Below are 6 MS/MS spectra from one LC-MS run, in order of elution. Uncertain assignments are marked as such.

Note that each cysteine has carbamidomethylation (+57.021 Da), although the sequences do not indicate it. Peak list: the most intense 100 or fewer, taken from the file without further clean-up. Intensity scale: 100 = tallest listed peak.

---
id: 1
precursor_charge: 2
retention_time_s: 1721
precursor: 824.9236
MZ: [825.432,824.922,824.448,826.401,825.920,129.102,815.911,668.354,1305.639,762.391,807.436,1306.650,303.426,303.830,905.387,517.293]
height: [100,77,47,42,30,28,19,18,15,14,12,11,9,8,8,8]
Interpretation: GSAKSDETEKVAEAVK
Probability correct: 60%
Alternatives: nothing close
Peak identities:
517.293  y(5)
1305.639  y(12)
905.387  b(9)
129.102  y(1)-H2O
815.911  prec-H2O++
824.922  prec++
1306.650  y(12) 13C

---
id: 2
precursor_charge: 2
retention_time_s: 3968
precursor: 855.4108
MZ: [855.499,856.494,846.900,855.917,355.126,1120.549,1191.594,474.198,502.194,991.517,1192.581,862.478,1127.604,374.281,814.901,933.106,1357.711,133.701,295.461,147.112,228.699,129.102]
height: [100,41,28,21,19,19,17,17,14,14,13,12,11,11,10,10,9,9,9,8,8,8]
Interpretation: QENFAEEVM(ox)NQVKK
Probability correct: 90%
Alternatives: nothing close
Modifications: oxidation on M9; Calculated monoisotopic mass: 1708.8090 Da; Protein match: Elongation factor Ts (tsf, A0ABM5LWE4)
Peak identities:
147.112  y(1)
374.281  y(3)
862.478  y(7)
991.517  y(8)
1120.549  y(9)
1191.594  y(10)
129.102  y(1)-H2O
1127.604  y(10)-CH4SO
355.126  b(3)-NH3
502.194  b(4)-NH3
846.900  prec-NH3++

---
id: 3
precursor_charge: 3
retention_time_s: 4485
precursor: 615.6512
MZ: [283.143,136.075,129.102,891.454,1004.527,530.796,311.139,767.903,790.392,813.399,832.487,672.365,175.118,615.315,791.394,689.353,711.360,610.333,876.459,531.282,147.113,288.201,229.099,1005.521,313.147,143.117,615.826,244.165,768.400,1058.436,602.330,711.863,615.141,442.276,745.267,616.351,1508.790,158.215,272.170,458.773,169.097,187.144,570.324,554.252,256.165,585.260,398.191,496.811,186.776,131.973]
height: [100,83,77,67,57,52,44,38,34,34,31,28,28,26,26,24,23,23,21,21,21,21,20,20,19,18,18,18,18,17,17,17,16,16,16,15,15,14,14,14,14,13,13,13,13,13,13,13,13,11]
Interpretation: FYLSDSKLTTSQGELR
Probability correct: 99%
Alternatives: nothing close
Modifications: none; Calculated monoisotopic mass: 1843.9316 Da; Protein match: Histidine ammonia-lyase (hutH, A0ABM5M2N5)
Peak identities:
175.118  y(1)
288.201  y(2)
602.330  y(5)
689.353  y(6)
790.392  y(7)
891.454  y(8)
1004.527  y(9)
610.333  y(11)++
711.360  y(13)++
767.903  y(14)++
311.139  b(2)
283.143  a(2)
136.075  immonium Y
711.863  y(13)++ 13C
768.400  y(14)++ 13C
791.394  y(7) 13C

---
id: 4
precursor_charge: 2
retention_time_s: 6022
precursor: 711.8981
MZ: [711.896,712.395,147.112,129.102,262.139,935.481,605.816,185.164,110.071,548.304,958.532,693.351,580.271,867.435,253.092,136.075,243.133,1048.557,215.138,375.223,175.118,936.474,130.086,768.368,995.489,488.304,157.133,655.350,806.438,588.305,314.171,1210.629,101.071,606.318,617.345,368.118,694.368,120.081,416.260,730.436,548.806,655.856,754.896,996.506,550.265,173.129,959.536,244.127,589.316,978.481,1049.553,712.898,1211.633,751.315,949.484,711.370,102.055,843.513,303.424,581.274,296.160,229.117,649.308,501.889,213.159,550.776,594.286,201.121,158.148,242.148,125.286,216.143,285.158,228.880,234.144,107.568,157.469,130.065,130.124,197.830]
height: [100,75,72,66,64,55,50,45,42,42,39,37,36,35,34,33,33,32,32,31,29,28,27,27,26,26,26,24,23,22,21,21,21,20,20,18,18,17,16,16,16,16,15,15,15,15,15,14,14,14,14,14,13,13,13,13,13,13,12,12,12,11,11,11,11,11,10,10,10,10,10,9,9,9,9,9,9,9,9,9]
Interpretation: LVDHDIIEILDK
Probability correct: 99%
Alternatives: nothing close
Modifications: none; Calculated monoisotopic mass: 1421.7766 Da; Protein match: ATP-dependent 6-phosphofructokinase (pfkA, A0ABM5LZW5)
Peak identities:
147.112  y(1)
262.139  y(2)
375.223  y(3)
488.304  y(4)
617.345  y(5)
730.436  y(6)
843.513  y(7)
958.532  y(8)
548.304  y(9)++
1210.629  y(10)
605.816  y(10)++
655.350  y(11)++
213.159  b(2)
580.271  b(5)
693.351  b(6)
806.438  b(7)
935.481  b(8)
1048.557  b(9)
129.102  y(1)-H2O
130.086  y(1)-NH3
244.127  y(2)-H2O
185.164  a(2)
711.896  prec++
201.121  int DI-CO
215.138  int IE-CO
229.117  int DI
243.133  int IE
253.092  int DH
368.118  int DHD
102.055  immonium E
110.071  immonium H
216.143  int IE-CO 13C
548.806  y(9)++ 13C
581.274  b(5) 13C
606.318  y(10)++ 13C
655.856  y(11)++ 13C
712.395  prec++ 13C
712.898  prec++ 13C2
959.536  y(8) 13C
1049.553  b(9) 13C
1211.633  y(10) 13C

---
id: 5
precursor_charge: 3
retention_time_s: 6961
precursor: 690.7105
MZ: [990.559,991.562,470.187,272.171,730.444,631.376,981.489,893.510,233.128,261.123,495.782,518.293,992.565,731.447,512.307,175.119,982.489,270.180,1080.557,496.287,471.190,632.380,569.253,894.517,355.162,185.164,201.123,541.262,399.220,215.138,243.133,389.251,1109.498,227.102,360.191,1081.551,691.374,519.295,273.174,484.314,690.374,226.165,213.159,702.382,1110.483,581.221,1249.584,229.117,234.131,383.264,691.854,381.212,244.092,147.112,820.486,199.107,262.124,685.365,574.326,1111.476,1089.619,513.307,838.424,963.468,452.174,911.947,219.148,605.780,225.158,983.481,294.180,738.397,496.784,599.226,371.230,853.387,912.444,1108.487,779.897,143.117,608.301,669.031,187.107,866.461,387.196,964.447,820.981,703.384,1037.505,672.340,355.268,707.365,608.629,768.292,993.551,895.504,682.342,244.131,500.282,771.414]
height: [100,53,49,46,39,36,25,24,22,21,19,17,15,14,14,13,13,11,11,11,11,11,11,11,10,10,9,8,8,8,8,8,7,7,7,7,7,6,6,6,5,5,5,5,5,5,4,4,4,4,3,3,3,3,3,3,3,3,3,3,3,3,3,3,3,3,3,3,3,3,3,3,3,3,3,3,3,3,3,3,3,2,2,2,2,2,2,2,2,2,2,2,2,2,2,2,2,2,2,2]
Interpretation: LGVLEPEQDVPYVLETIR
Probability correct: 98%
Alternatives: nothing close
Modifications: none; Calculated monoisotopic mass: 2069.1045 Da; Protein match: Uroporphyrinogen decarboxylase (hemE, A0ABM5LUQ1)
Peak identities:
175.119  y(1)
389.251  y(3)
518.293  y(4)
631.376  y(5)
730.444  y(6)
893.510  y(7)
990.559  y(8)
495.782  y(8)++
1089.619  y(9)
270.180  b(3)
383.264  b(4)
512.307  b(5)
738.397  b(7)
866.461  b(8)
981.489  b(9)
1080.557  b(10)
500.282  y(4)-H2O
963.468  b(9)-H2O
143.117  a(2)
355.268  a(4)
484.314  a(5)
185.164  int VL-CO
199.107  int EP-CO
213.159  int VL
215.138  int TI
227.102  int EP
233.128  int PY-CO
243.133  int LE
244.092  int QD
261.123  int PY
355.162  int PEQ
360.191  int VPY
399.220  int GVLE
470.187  int PEQD
569.253  int PEQDV
234.131  int PY-CO 13C
262.124  int PY 13C
471.190  int PEQD 13C
496.287  y(8)++ 13C
496.784  y(8)++ 13C2
513.307  b(5) 13C
519.295  y(4) 13C
632.380  y(5) 13C
731.447  y(6) 13C
894.517  y(7) 13C
982.489  b(9) 13C
991.562  y(8) 13C
992.565  y(8) 13C2
1081.551  b(10) 13C

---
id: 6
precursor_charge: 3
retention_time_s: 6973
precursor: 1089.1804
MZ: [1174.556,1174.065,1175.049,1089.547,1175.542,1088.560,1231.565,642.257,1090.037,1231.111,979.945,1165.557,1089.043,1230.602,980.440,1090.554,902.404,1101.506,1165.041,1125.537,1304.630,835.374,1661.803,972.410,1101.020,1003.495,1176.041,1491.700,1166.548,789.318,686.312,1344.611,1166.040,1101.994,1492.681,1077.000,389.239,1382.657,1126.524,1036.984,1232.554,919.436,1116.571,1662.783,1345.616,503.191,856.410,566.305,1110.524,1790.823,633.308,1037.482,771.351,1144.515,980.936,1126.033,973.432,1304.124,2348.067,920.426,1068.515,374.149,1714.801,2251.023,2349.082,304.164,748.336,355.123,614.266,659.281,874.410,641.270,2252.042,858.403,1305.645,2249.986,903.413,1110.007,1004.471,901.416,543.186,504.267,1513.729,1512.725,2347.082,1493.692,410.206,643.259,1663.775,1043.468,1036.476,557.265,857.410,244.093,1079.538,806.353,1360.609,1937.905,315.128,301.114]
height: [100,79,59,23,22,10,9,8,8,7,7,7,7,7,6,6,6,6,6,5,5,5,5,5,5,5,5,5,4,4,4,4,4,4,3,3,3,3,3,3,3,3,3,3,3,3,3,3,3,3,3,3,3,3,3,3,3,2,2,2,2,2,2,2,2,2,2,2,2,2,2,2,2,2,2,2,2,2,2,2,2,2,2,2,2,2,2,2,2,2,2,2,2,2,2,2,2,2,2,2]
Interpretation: GMANEGVFLPPSQFEGLFLSTAHSDEDIEK
Probability correct: 99%
Alternatives: nothing close
Modifications: none; Calculated monoisotopic mass: 3264.5285 Da; Protein match: Glutamate-1-semialdehyde 2,1-aminomutase (hemL, A0ABM5LZJ0)
Peak identities:
389.239  y(3)
504.267  y(4)
633.308  y(5)
748.336  y(6)
835.374  y(7)
972.410  y(8)
1043.468  y(9)
1144.515  y(10)
1231.565  y(11)
1344.611  y(12)
1491.700  y(13)
1661.803  y(15)
1790.823  y(16)
1937.905  y(17)
1077.000  y(19)++
1125.537  y(20)++
2347.082  y(21)
1174.065  y(21)++
1230.602  y(22)++
1304.124  y(23)++
374.149  b(4)
503.191  b(5)
659.281  b(7)
806.353  b(8)
919.436  b(9)
1165.041  y(21)-H2O++
1165.557  y(21)-NH3++
543.186  b(6)-NH3
641.270  b(7)-H2O
642.257  b(7)-NH3
789.318  b(8)-NH3
901.416  b(9)-H2O
902.404  b(9)-NH3
244.093  int NE
301.114  int NEG
304.164  int GVF
315.128  int ANE
410.206  int PPSQ
686.312  int PPSQFE
643.259  b(7)-NH3 13C
903.413  b(9)-NH3 13C
1126.033  y(20)++ 13C
1174.556  y(21)++ 13C
1175.049  y(21)++ 13C2
1175.542  y(21)++ 13C3
1231.111  y(22)++ 13C
1304.630  y(23)++ 13C
1345.616  y(12) 13C
2348.067  y(21) 13C
2349.082  y(21) 13C2

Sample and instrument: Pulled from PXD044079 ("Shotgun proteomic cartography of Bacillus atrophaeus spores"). Origin (species): Bacillus atrophaeus ATCC 9372. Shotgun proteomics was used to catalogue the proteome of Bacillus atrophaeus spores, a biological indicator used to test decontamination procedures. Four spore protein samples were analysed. Sample details: strain: ATCC 9372; material: spores; extract: SDS-PAGE single band, trypsin digest. The protease used was trypsin. Spectrometer: Q Exactive HF.